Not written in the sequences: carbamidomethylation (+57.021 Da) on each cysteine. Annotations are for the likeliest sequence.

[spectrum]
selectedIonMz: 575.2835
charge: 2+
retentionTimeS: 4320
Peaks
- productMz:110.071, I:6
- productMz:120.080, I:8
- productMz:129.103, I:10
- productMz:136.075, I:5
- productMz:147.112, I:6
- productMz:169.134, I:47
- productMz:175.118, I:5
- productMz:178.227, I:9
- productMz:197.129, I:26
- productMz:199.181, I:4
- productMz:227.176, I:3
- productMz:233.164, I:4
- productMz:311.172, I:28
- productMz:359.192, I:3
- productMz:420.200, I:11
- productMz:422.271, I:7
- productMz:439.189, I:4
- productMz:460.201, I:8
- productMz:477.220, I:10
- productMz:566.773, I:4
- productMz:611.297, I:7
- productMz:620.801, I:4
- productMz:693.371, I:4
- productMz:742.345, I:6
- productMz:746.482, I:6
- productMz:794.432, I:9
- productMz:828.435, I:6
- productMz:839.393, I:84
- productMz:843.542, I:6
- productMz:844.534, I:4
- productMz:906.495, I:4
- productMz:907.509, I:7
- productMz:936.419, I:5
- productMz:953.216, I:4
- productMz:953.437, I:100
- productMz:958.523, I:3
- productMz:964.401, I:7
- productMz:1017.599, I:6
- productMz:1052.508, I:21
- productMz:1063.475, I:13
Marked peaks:
imm(Y): 136.08
a2: 169.13
y1: 175.12
b2: 197.13
b3: 311.17
y6^2: 420.20
y7^2: 477.22
precursor-17^2: 566.77
y4: 611.30
y5: 742.35
y6: 839.39
y7-17: 936.42
y7: 953.44
y8: 1052.51
Peptide candidates:
  PVNPMCIYR (prob. 99%)
PTMs: only the fixed ones
Elemental formula: C50H80N14O13S2
Theoretical neutral mass: 1148.5471 Da
Bonds covered: 6 of 8
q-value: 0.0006
Observed mass: 1148.552 Da

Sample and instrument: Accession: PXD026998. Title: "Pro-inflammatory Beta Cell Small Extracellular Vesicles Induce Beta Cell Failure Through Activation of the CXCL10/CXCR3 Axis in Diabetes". The biological material was derived from Mus musculus. Experimental condition: strain: MIN6; material: small extracellular vesicles from beta cells; treatment: pro-inflammatory cytokines. Cleavage enzyme: trypsin. Mass spectrometer: Orbitrap Fusion Lumos. Fragmentation method: HCD.